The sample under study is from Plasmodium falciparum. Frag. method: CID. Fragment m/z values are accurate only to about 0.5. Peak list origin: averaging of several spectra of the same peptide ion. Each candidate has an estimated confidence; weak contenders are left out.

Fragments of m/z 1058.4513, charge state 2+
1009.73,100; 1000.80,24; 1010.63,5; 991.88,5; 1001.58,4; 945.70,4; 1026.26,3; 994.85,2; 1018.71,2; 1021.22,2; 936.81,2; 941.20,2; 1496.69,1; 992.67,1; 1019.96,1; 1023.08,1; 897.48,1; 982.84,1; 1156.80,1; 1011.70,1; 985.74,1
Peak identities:
parent-H3PO4²⁺	1009.73
y7	1026.26
Top candidate: HSLS(ph)DNEINMYEYHRK (confidence 65%); alternatively HS(ph)LSDNEINMYEYHRK (confidence 25%)
The site of the modification is ambiguous.